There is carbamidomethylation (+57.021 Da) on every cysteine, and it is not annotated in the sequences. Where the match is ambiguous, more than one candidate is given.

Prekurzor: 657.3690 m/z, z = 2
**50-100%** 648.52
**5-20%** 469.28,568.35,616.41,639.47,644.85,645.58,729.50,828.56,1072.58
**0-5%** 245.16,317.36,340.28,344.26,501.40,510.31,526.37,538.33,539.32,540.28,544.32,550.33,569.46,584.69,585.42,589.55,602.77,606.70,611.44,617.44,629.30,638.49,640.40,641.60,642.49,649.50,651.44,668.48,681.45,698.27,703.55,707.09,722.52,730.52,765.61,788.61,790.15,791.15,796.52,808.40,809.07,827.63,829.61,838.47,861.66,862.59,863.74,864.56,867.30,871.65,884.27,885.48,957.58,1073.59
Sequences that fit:
1) QLDEVIDALGLK [0.99]
Molecular formula: C58H100N14O20 | Error: -0.3 ppm | From protein: ABC transporter G family member 22 (CGI_10027693, K1RBZ3) | Residues: 130-141 | Measured neutral mass: 1312.723 Da | Stretches of unproven order: Q1-L2, D3-E4, A8-L9, G10-K12
Interpreted peaks: 317.36 is y3 | 469.28 is b4-NH3 | 501.40 is y5 | 568.35 is b5-NH3 | 569.46 is b5-NH3 isotope | 616.41 is y6 | 617.44 is y6 isotope | 648.52 is precursor-H2O^2 | 681.45 is b6-NH3 | 729.50 is y7 | 730.52 is y7 isotope | 828.56 is y8 | 829.61 is y8 isotope | 1072.58 is y10 | 1073.59 is y10 isotope

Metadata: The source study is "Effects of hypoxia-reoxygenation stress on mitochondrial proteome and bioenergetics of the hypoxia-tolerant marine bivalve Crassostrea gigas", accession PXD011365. Derived from Magallana gigas. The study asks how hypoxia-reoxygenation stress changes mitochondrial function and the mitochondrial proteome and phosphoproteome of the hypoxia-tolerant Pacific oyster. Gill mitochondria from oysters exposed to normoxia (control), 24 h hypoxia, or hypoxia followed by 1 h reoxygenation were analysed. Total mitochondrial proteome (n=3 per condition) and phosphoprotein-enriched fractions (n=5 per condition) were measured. Protease used: trypsin. Fragment masses are of low resolution, good to about 0.5 m/z.